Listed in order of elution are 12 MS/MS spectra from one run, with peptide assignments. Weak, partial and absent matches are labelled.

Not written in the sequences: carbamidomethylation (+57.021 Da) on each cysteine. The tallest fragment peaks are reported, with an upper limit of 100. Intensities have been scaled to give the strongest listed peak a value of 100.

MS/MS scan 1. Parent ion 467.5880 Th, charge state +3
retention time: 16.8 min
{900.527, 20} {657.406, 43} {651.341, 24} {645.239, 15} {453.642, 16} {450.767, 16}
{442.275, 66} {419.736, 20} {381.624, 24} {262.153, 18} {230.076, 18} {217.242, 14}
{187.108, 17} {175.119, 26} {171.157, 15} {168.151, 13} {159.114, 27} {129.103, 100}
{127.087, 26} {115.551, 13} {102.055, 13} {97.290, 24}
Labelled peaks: 175.119 = y1 +R, 442.275 = y4 +PVA, 657.406 = y6 +SK, 900.527 = y9 +GSV, 450.767 = y9^2, 651.341 = y13^2, 187.108 = b2 +VS, 159.114 = a2, 102.055 = imm E
Likeliest peptide: VSEGQGSVSKPVAR
Confidence in the match: probable
Source protein: Formin FRM2 (TGGT1_206580, S7W9L4) | Order not shown by the fragments: E3-Q5, G6-V8, S9-K10, P11-A13

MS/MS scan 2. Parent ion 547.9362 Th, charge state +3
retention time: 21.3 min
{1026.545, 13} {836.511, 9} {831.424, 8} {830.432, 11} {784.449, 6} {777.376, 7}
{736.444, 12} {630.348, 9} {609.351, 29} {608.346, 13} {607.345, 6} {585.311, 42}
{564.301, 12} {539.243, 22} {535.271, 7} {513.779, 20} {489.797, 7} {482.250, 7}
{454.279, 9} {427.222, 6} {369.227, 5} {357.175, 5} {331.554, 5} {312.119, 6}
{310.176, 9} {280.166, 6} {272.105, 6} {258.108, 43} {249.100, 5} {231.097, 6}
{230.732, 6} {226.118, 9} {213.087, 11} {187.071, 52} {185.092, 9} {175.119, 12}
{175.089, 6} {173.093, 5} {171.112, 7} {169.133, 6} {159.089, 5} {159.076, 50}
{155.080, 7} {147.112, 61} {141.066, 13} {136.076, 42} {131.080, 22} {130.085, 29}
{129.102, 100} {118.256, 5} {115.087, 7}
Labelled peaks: 147.112 = y1 +K, 630.348 = y5, 830.432 = y7 +EA, 1026.545 = y9 +PV, 513.779 = y9^2, 564.301 = y10^2 +T, 187.071 = b2 +GE, 129.102 = y1-18, 130.085 = y1-17, 159.076 = a2, 427.222 = int(ETPV)
Likeliest peptide: GEQAETPVEAPKEEK
Confidence in the match: probable
Source protein: Ubiquitin interaction motif family protein (TGGT1_223960, A0A125YXU7) | Order not shown by the fragments: G1-E2, Q3-E5, P7-V8, E9-A10, P11-E14

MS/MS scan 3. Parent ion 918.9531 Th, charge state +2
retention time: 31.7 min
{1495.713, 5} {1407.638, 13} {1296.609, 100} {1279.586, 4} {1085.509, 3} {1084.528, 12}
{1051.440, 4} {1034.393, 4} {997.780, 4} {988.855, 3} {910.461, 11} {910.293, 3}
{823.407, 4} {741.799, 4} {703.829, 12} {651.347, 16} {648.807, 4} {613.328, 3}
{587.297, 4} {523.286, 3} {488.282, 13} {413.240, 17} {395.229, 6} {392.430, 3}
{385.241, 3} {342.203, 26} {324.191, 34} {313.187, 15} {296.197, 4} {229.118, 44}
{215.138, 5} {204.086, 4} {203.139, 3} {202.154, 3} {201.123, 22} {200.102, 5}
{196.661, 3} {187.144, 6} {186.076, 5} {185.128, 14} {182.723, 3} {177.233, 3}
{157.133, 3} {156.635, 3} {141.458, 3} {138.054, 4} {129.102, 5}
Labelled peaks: 488.282 = y5, 651.347 = y6 +Y, 910.461 = y9 +STA, 1084.528 = y11 +SS, 1296.609 = y13 +PD, 648.807 = y13^2, 1495.713 = y15 +AQ, 229.118 = b2 +EV, 342.203 = b3 +L, 413.240 = b4 +A, 129.102 = y1-18, 1279.586 = y13-17, 1407.638 = y14-17, 703.829 = y14-18^2, 324.191 = b3-18, 395.229 = b4-18, 523.286 = b5-18, 201.123 = a2, 157.133 = int(LA-28), 185.128 = int(LA), 200.102 = int(AQ), 313.187 = int(LAQ)
Likeliest peptide: EVLAQPDSSSTAYGNAVK
Confidence in the match: probable
Source protein: Exportin-1/Importin-beta-like domain-containing protein (TGGT1_202950, S7UVN1) | Order not shown by the fragments: E1-V2, P6-D7, S10-A12, G14-K18

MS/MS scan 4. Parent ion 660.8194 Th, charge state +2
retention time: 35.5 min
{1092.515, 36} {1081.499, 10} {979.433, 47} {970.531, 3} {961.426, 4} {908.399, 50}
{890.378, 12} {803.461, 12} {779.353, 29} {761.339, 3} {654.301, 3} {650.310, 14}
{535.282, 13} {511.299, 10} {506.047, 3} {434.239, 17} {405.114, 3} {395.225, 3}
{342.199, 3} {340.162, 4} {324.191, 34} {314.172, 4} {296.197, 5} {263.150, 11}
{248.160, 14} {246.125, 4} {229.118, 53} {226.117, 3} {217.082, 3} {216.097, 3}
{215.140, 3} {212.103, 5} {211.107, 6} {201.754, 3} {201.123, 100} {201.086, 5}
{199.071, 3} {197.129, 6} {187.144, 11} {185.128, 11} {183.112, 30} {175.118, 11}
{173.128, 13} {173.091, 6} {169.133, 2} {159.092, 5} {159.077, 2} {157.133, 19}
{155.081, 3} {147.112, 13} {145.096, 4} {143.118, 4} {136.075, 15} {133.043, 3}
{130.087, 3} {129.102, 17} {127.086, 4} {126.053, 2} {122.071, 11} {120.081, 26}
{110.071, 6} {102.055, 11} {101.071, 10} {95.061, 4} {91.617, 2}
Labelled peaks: 147.112 = y1 +K, 248.160 = y2 +T, 434.239 = y3 +W, 535.282 = y4 +T, 650.310 = y5 +D, 779.353 = y6 +E, 908.399 = y7 +E, 979.433 = y8 +A, 1092.515 = y9 +L, 229.118 = b2 +EV, 342.199 = b3 +L, 129.102 = y1-18, 130.087 = y1-17, 761.339 = y6-18, 890.378 = y7-18, 961.426 = y8-18, 211.107 = b2-18, 324.191 = b3-18, 395.225 = b4-18, 102.055 = a1, 201.123 = a2, 157.133 = int(LA-28), 173.091 = int(AE-28), 185.128 = int(LA), 199.071 = int(DT-18), 201.086 = int(AE), 217.082 = int(DT), 314.172 = int(LAE), 159.092 = imm W
Likeliest peptide: EVLAEEDTWTK
Confidence in the match: secure
Source protein: Putative rhoptry protein (TGGT1_315210, S7ULH8) | Order not shown by the fragments: E1-V2

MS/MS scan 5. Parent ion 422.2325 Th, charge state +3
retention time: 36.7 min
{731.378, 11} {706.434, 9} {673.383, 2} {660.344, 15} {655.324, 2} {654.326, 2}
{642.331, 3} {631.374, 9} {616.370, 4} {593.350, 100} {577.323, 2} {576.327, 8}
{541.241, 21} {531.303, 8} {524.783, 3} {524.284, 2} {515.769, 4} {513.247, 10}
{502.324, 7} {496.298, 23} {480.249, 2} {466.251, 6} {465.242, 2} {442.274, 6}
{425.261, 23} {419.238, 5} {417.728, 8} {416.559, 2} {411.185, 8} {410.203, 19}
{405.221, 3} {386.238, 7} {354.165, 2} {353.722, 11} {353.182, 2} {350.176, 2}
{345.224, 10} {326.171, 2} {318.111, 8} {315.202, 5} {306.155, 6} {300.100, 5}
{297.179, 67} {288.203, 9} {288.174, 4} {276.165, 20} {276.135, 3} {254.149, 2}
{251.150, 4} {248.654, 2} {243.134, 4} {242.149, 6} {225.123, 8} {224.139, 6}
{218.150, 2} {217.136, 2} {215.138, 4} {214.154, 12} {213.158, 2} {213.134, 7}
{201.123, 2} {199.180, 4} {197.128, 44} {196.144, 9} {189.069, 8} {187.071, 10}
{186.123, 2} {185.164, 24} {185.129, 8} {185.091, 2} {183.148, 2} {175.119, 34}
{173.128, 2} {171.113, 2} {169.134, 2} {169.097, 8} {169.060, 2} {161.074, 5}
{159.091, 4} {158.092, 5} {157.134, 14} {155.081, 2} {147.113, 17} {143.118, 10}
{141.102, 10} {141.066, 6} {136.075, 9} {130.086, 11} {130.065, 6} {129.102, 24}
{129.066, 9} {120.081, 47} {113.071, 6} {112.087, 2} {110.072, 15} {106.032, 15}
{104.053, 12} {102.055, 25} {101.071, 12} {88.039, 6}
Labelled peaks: 175.119 = y1 +R, 288.203 = y2 +L, 425.261 = y3 +H, 213.134 = y3^2, 496.298 = y4 +A, 248.654 = y4^2, 593.350 = y5 +P, 297.179 = y5^2, 706.434 = y6 +L, 353.722 = y6^2, 419.238 = y7^2 +M, 242.149 = b2 +QL, 158.092 = y1-17, 576.327 = y5-17, 224.139 = b2-18, 225.123 = b2-17, 353.182 = b3-18, 354.165 = b3-17, 410.203 = b4-18, 411.185 = b4-17, 541.241 = b5-18, 654.326 = b6-18, 101.071 = a1, 214.154 = a2, 416.559 = precursor-17^3, 141.102 = int(PA-28), 161.074 = int(GM-28), 169.060 = int(EG-18), 169.097 = int(PA), 187.071 = int(EG), 189.069 = int(GM), 215.138 = int(LE-28), 243.134 = int(LE), 251.150 = int(HL), 300.100 = int(EGM-18), 306.155 = int(PAH), 318.111 = int(EGM), 102.055 = imm E, 104.053 = imm M, 110.072 = imm H, 112.087 = imm R-17
Likeliest peptide: QLEGMLPAHLR
Confidence in the match: secure
Source protein: Protein kinase domain-containing protein (TGGT1_321650, S7VRX1) | Order not shown by the fragments: Q1-L2, E3-G4

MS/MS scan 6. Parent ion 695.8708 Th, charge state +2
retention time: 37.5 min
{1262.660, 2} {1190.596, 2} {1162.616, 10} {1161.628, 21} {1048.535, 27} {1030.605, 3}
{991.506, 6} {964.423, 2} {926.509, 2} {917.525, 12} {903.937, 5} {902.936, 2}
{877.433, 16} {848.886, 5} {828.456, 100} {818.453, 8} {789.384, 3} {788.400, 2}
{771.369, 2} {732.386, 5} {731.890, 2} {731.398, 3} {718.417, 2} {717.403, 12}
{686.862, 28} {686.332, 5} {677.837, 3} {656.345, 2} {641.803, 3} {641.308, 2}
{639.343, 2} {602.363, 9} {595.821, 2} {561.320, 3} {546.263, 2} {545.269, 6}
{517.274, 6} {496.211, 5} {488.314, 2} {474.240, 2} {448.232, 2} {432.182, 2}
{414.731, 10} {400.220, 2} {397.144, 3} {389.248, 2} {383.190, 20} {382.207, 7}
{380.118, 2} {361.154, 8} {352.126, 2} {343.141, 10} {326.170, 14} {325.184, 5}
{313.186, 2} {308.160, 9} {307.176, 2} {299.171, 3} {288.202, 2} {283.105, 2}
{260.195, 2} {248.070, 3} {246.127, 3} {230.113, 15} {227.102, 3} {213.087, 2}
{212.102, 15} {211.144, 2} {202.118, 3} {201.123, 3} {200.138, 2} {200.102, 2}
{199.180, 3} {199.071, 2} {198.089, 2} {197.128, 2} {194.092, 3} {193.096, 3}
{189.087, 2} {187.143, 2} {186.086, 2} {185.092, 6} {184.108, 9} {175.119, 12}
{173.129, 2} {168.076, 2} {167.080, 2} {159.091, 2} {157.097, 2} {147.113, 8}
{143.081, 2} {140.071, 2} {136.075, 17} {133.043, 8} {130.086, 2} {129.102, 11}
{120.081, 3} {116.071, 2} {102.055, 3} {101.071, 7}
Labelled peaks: 175.119 = y1 +R, 288.202 = y2 +L, 389.248 = y3 +T, 488.314 = y4 +V, 602.363 = y5 +N, 731.398 = y6 +E, 828.456 = y7 +P, 414.731 = y7^2, 991.506 = y8 +Y, 1048.535 = y9 +G, 1161.628 = y10 +L, 1262.660 = y11 +T, 230.113 = b2 +QT, 400.220 = b4 +LG, 789.384 = b7 +YPE, 212.102 = b2-18, 213.087 = b2-17, 325.184 = b3-18, 326.170 = b3-17, 382.207 = b4-18, 383.190 = b4-17, 545.269 = b5-18, 546.263 = b5-17, 771.369 = b7-18, 101.071 = a1, 202.118 = a2, 686.862 = precursor-18^2, 173.129 = int(VT-28), 201.123 = int(VT), 227.102 = int(PE), 102.055 = imm E, 136.075 = imm Y
Likeliest peptide: QTLGYPENVTLR
Confidence in the match: secure
Source protein: Acyl-CoA:cholesterol acyltransferase alpha ACAT1-alpha (TGGT1_263710, A0A125YIA6) | Order not shown by the fragments: none
Another precursor seems to contribute: QGNNVCGVLCIR [z=2] - 186.086 = b2, 448.232 = y3, 561.320 = y4, 717.403 = y6, 877.433 = y7

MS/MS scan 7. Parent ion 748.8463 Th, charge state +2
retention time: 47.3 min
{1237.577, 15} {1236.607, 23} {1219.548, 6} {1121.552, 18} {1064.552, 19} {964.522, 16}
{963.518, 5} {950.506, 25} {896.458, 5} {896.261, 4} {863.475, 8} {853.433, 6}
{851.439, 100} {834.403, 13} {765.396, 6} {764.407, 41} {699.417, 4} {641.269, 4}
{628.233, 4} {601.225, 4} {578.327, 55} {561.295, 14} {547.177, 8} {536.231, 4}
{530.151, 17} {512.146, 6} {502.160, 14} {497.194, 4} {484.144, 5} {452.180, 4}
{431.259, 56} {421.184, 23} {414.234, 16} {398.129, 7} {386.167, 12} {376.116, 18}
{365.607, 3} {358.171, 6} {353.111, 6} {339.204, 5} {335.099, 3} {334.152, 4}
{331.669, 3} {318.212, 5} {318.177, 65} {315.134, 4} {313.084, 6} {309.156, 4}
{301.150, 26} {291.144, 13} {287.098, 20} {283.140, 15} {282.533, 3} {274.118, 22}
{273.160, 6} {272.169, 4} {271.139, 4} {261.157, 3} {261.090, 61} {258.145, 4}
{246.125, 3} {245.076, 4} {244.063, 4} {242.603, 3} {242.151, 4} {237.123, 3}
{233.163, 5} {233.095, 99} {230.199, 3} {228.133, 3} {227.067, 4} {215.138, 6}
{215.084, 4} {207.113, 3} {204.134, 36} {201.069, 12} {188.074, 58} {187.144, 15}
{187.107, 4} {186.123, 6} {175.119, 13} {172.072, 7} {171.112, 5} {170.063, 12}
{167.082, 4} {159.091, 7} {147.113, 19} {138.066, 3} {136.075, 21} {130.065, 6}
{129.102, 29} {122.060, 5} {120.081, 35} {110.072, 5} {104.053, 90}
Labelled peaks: 147.113 = y1 +K, 204.134 = y2 +G, 318.177 = y3 +N, 431.259 = y4 +L, 578.327 = y5 +F, 764.407 = y6 +W, 851.439 = y7 +S, 950.506 = y8 +V, 1064.552 = y9 +N, 561.295 = y10^2 +G, 1236.607 = y11 +D, 261.090 = b2 +ME, 376.116 = b3 +D, 547.177 = b5 +GN, 129.102 = y1-18, 186.123 = y2-18, 187.107 = y2-17, 301.150 = y3-17, 414.234 = y4-17, 834.403 = y7-17, 530.151 = b5-17, 628.233 = b6-18, 233.095 = a2, 172.072 = int(GN), 227.067 = int(ED-18), 228.133 = int(LN), 233.163 = int(FL-28), 245.076 = int(ED), 246.125 = int(SW-28), 261.157 = int(FL), 271.139 = int(GNV), 274.118 = int(SW), 287.098 = int(DGN), 334.152 = int(WF), 358.171 = int(GNVS), 386.167 = int(DGNV), 421.184 = int(SWF), 104.053 = imm M, 120.081 = imm F, 159.091 = imm W
Likeliest peptide: MEDGNVSWFLNGK
Confidence in the match: secure
Source protein: Acetyl-coenzyme A synthetase (TGGT1_266640, S7UHB7) | Order not shown by the fragments: M1-E2

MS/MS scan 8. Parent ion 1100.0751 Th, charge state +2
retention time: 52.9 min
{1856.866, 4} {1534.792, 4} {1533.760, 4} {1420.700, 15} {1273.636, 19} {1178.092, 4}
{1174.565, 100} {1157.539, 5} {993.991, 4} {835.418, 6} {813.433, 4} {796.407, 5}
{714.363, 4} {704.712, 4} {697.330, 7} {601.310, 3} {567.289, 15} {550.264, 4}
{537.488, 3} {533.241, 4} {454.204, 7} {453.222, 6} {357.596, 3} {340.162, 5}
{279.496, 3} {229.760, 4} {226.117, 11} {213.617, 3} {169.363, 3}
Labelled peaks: 453.222 = y3 +MFR, 835.418 = y7, 1174.565 = y11, 1273.636 = y12 +V, 1420.700 = y13 +F, 1533.760 = y14 +L, 993.991 = y18^2, 1157.539 = y11-17, 226.117 = int(PQ), 340.162 = int(PQN), 454.204 = int(PQNN), 567.289 = int(PQNNL)
Likeliest peptide: LVPQNNLFVPNGAPVGEMFR
Confidence in the match: probable
Source protein: Uncharacterized protein (TGGT1_221470, S7UKF9) | Order not shown by the fragments: L1-V2, P3-N6, P10-A13, P14-E17, M18-R20

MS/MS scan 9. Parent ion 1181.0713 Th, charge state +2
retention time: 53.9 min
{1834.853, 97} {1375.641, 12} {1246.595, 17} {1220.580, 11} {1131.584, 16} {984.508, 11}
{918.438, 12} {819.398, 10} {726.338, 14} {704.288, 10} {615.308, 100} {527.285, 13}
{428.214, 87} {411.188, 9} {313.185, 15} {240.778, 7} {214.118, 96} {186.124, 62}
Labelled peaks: 615.308 = y5, 984.508 = y8 +LQQ, 1131.584 = y9 +F, 1246.595 = y10 +D, 1375.641 = y11 +E, 1834.853 = y15, 214.118 = b2 +NV, 313.185 = b3 +V, 428.214 = b4 +D, 527.285 = b5 +V, 726.338 = y6-17, 411.188 = b4-17, 186.124 = a2, 704.288 = int(PQSFED)
Likeliest peptide: NVVDVPQSFEDFLQQPDQQK
Confidence in the match: probable
Source protein: Uncharacterized protein (TGGT1_275650, A0A125YZ25) | Order not shown by the fragments: N1-V2, P6-F9, L13-Q15, P16-K20

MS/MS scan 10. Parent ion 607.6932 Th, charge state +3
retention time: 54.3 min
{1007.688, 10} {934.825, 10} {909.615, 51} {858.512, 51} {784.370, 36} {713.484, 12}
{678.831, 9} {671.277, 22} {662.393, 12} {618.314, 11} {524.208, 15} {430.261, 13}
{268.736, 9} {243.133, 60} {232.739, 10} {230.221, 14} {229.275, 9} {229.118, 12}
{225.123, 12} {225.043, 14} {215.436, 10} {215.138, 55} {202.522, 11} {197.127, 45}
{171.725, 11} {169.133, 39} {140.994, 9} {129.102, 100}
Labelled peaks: 713.484 = y6, 909.615 = y8 +PV, 524.208 = b4, 671.277 = b5 +F, 784.370 = b6 +L, 129.102 = y1-18
Likeliest peptide: HEEQFLKPVLVQILK
Confidence in the match: probable
Source protein: HEAT repeat-containing protein (TGGT1_216590, S7UM02) | Order not shown by the fragments: H1-Q4, P8-V9, L10-K15

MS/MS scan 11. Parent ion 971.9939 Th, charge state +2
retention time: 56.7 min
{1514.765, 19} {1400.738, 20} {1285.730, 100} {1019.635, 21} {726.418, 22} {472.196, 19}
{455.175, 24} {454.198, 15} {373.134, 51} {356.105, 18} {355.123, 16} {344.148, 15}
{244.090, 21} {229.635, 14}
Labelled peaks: 726.418 = y6, 1285.730 = y11, 1400.738 = y12 +D, 244.090 = b2 +QD, 373.134 = b3 +E, 472.196 = b4 +V, 355.123 = b3-18, 356.105 = b3-17, 454.198 = b4-18, 455.175 = b4-17
Likeliest peptide: QDEVADPYLSVGYFVLK
Confidence in the match: probable
Source protein: Peptidase M16 inactive domain-containing protein (TGGT1_227948, S7W5W7) | Order not shown by the fragments: Q1-D2, P7-V11, G12-K17

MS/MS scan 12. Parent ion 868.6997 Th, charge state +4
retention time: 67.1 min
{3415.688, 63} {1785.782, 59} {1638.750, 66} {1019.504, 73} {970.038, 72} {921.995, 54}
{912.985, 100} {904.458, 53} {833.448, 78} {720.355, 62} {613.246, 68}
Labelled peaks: 720.355 = y6, 833.448 = y7 +L, 1019.504 = y9 +DA, 921.995 = b17^2, 912.985 = b17-18^2, 613.246 = int(PEAAED)
Likeliest peptide: ALPESHPLLAESVHFLTIPEAAEDALDSTIER
Confidence in the match: uncertain

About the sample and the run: This sample is of Toxoplasma gondii GT1 origin. Digestion enzyme: trypsin. The peptides were measured on Q Exactive Plus.